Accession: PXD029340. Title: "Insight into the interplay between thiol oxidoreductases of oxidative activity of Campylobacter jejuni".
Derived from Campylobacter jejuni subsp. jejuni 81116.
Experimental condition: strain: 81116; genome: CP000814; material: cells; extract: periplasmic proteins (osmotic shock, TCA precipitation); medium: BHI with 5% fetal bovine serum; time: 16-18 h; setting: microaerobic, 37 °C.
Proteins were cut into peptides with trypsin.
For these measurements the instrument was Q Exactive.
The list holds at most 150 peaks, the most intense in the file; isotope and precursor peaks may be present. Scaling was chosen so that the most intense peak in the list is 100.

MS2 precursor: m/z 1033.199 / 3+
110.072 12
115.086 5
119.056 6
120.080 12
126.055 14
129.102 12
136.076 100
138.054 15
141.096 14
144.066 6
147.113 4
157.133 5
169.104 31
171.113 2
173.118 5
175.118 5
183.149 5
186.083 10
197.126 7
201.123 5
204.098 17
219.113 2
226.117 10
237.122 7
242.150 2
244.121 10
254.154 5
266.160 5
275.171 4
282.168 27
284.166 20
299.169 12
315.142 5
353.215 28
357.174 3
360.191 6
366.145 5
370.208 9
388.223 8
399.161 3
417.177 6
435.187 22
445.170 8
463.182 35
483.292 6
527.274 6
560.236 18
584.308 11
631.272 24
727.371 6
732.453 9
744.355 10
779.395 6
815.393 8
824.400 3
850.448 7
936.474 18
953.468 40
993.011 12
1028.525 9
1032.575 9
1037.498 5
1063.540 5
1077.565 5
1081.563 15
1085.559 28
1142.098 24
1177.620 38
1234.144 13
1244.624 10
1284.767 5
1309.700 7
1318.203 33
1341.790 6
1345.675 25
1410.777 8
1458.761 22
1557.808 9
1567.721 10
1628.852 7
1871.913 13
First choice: (-17.03)-QSTYPALAINALGDAAVITYKPESLQDHK - 0.99
Molecular formula: C139H217N35O45; Explained intensity: 63%; Order not shown by the fragments: Q1-Y4, G13-D14, P22-E23, S24-H28
Identified fragments: 110.072 is imm(H), 129.102 is y1-H2O+, 136.076 is imm(Y), 147.113 is y1+, 171.113 is LG internal, 201.123 is SL internal, 242.150 is LQ internal, 266.160 is y2-H2O+, 299.169 is AIN internal, 353.215 is PALA internal, 357.174 is LQD internal, 370.208 is AINA internal, 435.187 is a4+, 445.170 is b4-H2O+, 463.182 is b4+, 560.236 is b5+, 631.272 is b6+, 727.371 is y6+, 744.355 is b7+, 815.393 is b8+, 850.448 is y15++, 936.474 is y17++, 953.468 is y8+, 993.011 is y18++, 1028.525 is y19++, 1063.540 is y9-H2O+, 1081.563 is y9+, 1085.559 is y20++, 1142.098 is y21++, 1177.620 is y22++, 1234.144 is y23++, 1244.624 is y10+, 1309.700 is y25-NH3++, 1318.203 is y25++, 1345.675 is y11+, 1458.761 is y12+, 1557.808 is y13+, 1628.852 is y14+